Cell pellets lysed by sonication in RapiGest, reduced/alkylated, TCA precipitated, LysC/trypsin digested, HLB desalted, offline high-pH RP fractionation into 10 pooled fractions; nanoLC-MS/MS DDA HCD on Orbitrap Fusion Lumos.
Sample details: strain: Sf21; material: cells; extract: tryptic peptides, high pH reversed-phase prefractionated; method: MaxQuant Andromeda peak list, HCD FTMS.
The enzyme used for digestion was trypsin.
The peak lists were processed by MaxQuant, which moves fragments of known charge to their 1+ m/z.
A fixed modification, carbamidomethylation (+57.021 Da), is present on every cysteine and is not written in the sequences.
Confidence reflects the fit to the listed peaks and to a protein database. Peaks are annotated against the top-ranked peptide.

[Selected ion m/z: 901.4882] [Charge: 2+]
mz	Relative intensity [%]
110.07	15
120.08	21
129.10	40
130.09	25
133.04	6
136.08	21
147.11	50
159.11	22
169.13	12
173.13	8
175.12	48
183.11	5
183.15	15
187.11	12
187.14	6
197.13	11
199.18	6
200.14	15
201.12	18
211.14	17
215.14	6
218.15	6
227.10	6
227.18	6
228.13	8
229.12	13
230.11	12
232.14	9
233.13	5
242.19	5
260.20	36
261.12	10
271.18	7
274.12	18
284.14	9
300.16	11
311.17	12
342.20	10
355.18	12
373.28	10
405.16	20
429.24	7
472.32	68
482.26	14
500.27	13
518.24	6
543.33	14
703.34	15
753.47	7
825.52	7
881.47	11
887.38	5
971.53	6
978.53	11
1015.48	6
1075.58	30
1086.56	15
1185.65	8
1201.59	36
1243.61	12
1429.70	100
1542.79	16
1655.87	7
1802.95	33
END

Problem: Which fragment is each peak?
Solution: y1+ 147.11; y2+ 260.20; y3+ 373.28; b2+ 187.11; b5+ 543.33; b9+ 971.53; b10+ 1086.56; b11+ 1201.59; b13+ 1429.70; b14+ 1542.79; b15+ 1655.87; y1-H2O+ 129.10; y1-NH3+ 130.09; y2-H2O+ 242.19; a2+ 159.11; int(LDI) 342.20

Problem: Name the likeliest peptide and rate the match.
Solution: {"SVSLRPISMDDLDILK": "very high"}

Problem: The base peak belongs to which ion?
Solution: The peak at m/z 1429.70 is b13+: the first 13 residues (SVSLRPISMDDLD), charge 1+.

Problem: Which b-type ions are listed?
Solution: b2, b5, b9, b10, b11, b13, b14 and b15.